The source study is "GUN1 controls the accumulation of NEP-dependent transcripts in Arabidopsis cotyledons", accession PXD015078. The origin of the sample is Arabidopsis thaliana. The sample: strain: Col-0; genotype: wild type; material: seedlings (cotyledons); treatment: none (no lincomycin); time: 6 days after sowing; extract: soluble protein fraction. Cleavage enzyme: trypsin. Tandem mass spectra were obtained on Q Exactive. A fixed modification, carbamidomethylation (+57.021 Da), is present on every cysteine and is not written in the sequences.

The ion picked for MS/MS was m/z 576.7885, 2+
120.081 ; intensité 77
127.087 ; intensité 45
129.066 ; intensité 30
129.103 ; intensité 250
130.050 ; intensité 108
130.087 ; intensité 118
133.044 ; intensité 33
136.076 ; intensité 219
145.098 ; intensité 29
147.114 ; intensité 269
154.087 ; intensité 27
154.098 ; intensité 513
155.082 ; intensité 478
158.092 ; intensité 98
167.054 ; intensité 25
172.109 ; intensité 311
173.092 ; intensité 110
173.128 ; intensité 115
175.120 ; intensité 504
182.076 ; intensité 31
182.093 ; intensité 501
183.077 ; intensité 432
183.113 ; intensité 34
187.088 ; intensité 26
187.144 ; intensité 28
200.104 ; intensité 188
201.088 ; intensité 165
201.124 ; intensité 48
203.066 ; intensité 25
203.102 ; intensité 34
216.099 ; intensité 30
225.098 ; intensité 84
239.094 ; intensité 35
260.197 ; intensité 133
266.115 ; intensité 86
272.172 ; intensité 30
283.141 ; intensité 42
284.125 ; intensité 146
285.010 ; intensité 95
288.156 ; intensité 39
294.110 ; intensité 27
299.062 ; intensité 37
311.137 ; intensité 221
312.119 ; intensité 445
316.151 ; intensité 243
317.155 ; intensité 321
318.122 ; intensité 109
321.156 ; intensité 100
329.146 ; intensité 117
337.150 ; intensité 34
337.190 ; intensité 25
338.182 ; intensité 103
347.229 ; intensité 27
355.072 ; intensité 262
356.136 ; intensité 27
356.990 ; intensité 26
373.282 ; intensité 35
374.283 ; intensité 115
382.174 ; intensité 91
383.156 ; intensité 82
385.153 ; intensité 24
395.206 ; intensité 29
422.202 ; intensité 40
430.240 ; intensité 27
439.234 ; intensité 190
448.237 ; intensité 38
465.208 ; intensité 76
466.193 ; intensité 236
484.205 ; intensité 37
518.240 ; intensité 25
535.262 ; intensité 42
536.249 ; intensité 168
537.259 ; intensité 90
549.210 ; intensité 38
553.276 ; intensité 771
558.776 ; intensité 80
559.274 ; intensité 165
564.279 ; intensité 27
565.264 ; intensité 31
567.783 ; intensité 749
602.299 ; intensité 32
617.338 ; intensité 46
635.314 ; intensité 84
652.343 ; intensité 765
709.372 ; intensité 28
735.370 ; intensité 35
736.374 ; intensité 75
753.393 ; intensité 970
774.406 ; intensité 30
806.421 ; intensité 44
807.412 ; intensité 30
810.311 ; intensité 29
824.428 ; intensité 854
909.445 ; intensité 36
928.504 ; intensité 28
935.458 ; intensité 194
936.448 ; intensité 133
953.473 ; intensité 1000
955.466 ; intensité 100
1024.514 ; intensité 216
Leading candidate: QAEATVNTYR
Confidence in the match: 99%
Formula: C48H77N15O18
Explained intensity: 69%
Bonds covered: 9 of 9
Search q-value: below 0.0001
Neutral mass: 1151.562 Da
Residues the ladder does not order: none
Peak labels:
* 953.473 = y8
* 753.393 = y6
* 824.428 = y7
* 553.276 = y4
* 652.343 = y5
* 567.783 = parent-H2O++
* 175.120 = y1
* 182.093 = b2-H2O
* 155.082 = internal-AT-H2O
* 312.119 = b3-NH3
* 183.077 = b2-NH3
* 172.109 = a2
* 311.137 = b3-H2O
* 136.076 = immonium Y
* 1024.514 = y9
* 935.458 = y8-H2O
* 439.234 = y3
* 200.104 = b2
* 536.249 = y4-NH3
* 201.088 = internal-AE
* 936.448 = y8-NH3
* 329.146 = b3
* 173.128 = internal-TV-CO
* 173.092 = internal-AT
* 338.182 = y2
* 321.156 = y2-NH3
* 158.092 = y1-NH3
* 382.174 = b4-H2O
* 635.314 = y5-NH3
* 383.156 = b4-NH3
* 736.374 = y6-NH3
* 201.124 = internal-TV
* 806.421 = y7-H2O
* 535.262 = y4-H2O
* 422.202 = y3-NH3
* 484.205 = b5-NH3
* 735.370 = y6-H2O
* 183.113 = internal-TV-H2O
* 216.099 = internal-NT
* 807.412 = y7-NH3
* 145.098 = internal-AT-CO